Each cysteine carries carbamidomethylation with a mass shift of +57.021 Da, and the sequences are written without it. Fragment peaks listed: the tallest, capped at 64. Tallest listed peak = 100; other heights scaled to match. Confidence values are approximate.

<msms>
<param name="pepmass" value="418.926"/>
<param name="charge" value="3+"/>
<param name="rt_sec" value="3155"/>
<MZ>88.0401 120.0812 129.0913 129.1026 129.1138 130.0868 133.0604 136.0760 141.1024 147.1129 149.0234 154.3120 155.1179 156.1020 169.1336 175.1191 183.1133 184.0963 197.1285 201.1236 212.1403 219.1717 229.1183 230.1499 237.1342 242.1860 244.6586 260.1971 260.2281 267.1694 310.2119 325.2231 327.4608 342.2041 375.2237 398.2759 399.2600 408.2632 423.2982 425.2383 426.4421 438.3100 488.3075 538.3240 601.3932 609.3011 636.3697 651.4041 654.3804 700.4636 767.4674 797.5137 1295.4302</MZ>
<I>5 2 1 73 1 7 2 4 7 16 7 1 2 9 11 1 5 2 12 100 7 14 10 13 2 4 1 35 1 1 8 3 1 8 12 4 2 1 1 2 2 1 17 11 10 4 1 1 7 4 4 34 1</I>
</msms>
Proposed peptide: DITKPVIIDLK
How sure: very high, 99%
Other candidates: none close
Mods: none; Chemical formula: C58H103N13O17; Explained intensity: 84%; Bond coverage: 8 of 10; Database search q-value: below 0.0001; Protein's organism: Drosophila melanogaster; Neutral mass: 1253.756 Da
Assignments:
a2 201.1236
y1-H2O 129.1026
y2 260.1971
y7 797.5137
y4 488.3075
y1 147.1129
TK internal 230.1499
y3 375.2237
PV internal 197.1285
PV-CO internal 169.1336
PVIID internal 538.3240
b2 229.1183
y5 601.3932
PVI internal 310.2119
IID internal 342.2041
y1-NH3 130.0868
TK-H2O internal 212.1403
b6 654.3804
a1 88.0401
y6 700.4636
y2-H2O 242.1860
b7 767.4674
KPV internal 325.2231
y7++ 399.2600
b6-H2O 636.3697
PVII internal 423.2982
KPVI internal 438.3100
PVIIDL internal 651.4041
y4++ 244.6586

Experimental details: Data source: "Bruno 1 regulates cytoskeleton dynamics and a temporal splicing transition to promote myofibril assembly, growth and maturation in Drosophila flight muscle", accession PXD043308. Organism: Drosophila melanogaster. Experimental condition: material: flight muscle. The proteins had been digested by trypsin. Data were collected with HCD fragmentation on Q Exactive HF.